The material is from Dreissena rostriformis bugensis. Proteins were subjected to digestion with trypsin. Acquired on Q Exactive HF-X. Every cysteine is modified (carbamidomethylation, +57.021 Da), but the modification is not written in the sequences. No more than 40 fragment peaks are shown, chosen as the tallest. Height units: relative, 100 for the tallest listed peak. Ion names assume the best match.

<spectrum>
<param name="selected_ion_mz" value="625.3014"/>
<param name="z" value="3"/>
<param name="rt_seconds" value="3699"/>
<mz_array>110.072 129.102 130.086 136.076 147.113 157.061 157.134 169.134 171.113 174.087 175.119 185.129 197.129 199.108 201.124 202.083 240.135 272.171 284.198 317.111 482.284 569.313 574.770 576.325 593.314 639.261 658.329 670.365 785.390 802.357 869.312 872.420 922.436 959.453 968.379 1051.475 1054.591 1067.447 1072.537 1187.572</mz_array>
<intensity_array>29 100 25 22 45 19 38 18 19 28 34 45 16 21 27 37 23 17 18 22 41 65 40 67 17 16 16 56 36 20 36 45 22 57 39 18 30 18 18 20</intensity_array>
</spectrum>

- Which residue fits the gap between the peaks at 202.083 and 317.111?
  Taking the difference yields 115.028, in agreement with aspartate (D), residue mass 115.027.

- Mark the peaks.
  175.119 [y1 +R] | 482.284 [y4 +GHL] | 569.313 [y5 +S] | 670.365 [y6 +T] | 785.390 [y7 +D] | 872.420 [y8 +S] | 959.453 [y9 +S] | 1072.537 [y10 +I] | 1187.572 [y11 +D] | 658.329 [y12²⁺ +K] | 202.083 [b2 +NS] | 317.111 [b3 +D] | 802.357 [b7] | 174.087 [a2] | 201.124 [int IS] | 110.072 [immonium H]

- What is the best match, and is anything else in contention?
  NSDIEKDISSDTSGHLR [99%]

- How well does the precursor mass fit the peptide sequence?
  Error in ppm: +0.5 (calculated m/z 625.3011).

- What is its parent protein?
  Annexin (DPMN_098065, A0A9D4R6A9, Dreissena polymorpha), residues 143 to 159.

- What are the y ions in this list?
  y1, y4, y5, y6, y7, y8, y9, y10, y11 and y12.